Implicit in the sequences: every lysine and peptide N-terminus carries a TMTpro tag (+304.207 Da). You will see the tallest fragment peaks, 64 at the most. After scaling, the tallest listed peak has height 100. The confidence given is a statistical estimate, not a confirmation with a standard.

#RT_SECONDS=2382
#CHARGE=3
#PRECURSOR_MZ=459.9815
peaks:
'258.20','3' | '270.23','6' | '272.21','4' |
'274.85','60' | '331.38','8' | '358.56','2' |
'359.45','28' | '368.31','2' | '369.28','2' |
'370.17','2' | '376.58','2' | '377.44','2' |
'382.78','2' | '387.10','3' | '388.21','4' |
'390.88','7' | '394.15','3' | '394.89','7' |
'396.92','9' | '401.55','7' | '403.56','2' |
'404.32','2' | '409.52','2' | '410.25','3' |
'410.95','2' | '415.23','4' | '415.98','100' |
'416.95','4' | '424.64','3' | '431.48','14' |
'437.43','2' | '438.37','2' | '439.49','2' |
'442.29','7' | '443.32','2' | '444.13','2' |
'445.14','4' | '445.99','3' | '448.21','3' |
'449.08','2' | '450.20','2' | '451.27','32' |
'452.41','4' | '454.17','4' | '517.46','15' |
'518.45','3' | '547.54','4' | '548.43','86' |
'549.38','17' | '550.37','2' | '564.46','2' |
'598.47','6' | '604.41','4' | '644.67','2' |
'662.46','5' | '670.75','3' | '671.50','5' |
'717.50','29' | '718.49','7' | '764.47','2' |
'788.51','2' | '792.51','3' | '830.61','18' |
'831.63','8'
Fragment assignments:
y1	451.27
y2	548.43
y2²⁺	274.85
y3²⁺	331.38
y5²⁺	431.48
b1	404.32
b2	517.46
b3	604.41
b4	717.50
b4²⁺	359.45
b5	830.61
b5²⁺	415.98
y1 M+1	452.41
b2 M+1	518.45
y2 M+1	549.38
b4 M+1	718.49
b5 M+1	831.63
Proposed sequence: VISLLPK
Match confidence: 0.75
Lower-ranked matches: VVTIIPK (prob. 0.25)
The fragments do not clearly separate these candidates.
Neutral mass: 1376.923 Da

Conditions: This sample is of Homo sapiens origin. HEK293T cells were subjected to Torin1 treatment or withdrawal of single amino acids, and newly synthesized proteins were labelled with azidohomoalanine, enriched on streptavidin and quantified by TMTpro 16plex. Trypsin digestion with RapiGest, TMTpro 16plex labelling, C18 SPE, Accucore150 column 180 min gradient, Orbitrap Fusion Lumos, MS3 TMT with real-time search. The sample: strain: HEK293T; material: cultured cells; extract: AHA-labelled newly synthesized proteins, streptavidin enrichment. Digestion: trypsin. How were the spectra acquired? On Orbitrap Fusion Lumos, using CID. The fragment scans are low resolution (about ±0.5 m/z).